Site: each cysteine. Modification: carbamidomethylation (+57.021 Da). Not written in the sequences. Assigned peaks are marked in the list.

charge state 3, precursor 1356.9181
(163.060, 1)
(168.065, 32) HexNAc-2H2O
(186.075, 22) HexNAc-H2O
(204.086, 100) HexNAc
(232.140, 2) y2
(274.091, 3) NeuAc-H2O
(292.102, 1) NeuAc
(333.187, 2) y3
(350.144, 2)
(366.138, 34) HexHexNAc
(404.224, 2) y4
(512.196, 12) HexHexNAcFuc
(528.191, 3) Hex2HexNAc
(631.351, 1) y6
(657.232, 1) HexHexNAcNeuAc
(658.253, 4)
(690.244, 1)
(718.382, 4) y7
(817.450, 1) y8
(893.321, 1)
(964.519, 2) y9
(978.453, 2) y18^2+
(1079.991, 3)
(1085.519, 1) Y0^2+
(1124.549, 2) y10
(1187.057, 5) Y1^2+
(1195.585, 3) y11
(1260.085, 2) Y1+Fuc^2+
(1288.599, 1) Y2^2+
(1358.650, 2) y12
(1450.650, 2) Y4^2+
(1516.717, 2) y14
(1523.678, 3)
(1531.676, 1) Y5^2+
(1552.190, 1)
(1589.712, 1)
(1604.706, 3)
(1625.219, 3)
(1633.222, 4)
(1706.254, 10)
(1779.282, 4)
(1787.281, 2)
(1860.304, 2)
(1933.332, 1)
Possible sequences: {"ITPNNN(HexNAc4Hex4Fuc1NeuAc1)GTYACFVSNLATGR via the M+1 peak": "90%"}
Molecular formula: C165H263N33O83S
Explained intensity: 84%
Observed mass: 4067.732 Da (M+1 peak)
Order taken from the database: I1-T2, P3-N6, G7-T8, N15-L16, G19-R20

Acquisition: Peptides were produced with trypsin as the protease. Note that fragmentation was by HCD.